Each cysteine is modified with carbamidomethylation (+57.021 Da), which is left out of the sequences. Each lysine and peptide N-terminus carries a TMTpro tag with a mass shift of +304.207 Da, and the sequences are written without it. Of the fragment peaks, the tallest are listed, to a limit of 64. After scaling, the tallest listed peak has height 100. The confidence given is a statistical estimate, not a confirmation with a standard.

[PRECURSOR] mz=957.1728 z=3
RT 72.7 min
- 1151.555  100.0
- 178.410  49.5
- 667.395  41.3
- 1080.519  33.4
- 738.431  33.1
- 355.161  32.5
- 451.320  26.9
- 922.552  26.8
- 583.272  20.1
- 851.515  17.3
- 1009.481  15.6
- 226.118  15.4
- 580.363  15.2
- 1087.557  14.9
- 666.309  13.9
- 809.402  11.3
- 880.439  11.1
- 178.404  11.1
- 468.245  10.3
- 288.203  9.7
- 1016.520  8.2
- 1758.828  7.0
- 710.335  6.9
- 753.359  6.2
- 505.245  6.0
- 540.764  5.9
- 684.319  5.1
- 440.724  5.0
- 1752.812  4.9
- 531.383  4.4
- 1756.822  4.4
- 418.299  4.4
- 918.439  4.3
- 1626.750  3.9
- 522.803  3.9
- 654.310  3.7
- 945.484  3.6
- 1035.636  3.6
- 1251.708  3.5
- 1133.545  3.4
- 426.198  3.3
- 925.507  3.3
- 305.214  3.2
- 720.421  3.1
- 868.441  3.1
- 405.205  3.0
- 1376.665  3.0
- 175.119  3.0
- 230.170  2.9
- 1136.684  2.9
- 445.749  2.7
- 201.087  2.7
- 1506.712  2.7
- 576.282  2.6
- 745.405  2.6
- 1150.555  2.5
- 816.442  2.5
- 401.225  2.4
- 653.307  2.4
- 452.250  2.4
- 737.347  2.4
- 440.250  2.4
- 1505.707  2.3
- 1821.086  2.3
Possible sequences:
1) M(ox)EEVAEAAPQELDTIALASEK (confident, 99%)
PTMs: oxidation on M1; Molecular formula: C111[13C]14H207N25[15N]4O44S; Monoisotopic mass: 2868.4924 Da; Cleavages seen: 18 of 20; Source protein: Pseudouridylate synthase RPUSD2 (RPUSD2, Q8IZ73); Residues: 464-484; Organism: Homo sapiens; Measured neutral mass: 2868.497 Da; Residues whose order the peaks leave open: P9-Q10
Assignments: y1 (451.320); y2 (580.363); y3 (667.395); y4 (738.431); y5 (851.515); y6 (922.552); y7 (1035.636); y8 (1136.684); y9 (1251.708); b1 (452.250); b3 (710.335); b4 (809.402); b5 (880.439); b6 (1009.481); b7 (1080.519); b8 (1151.555); b10 (1376.665); b11 (1505.707); y4-H2O (720.421); b4-CH4SO (745.405); b5-CH4SO (816.442); b6-CH4SO (945.484); b7-CH4SO (1016.520); b8-CH4SO (1087.557); b8-H2O (1133.545); internal-AE (201.087); internal-PQ (226.118); internal-PQE (355.161); internal-APQE (426.198); internal-PQEL (468.245); internal-PQELD (583.272); internal-PQELDT (684.319); whole tag (305.214); b11+i (1506.712)

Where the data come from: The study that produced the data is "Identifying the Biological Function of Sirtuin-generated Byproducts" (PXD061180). Species sampled: Homo sapiens. The protease here was trypsin. Instrument = Orbitrap Fusion Lumos; fragmentation = HCD.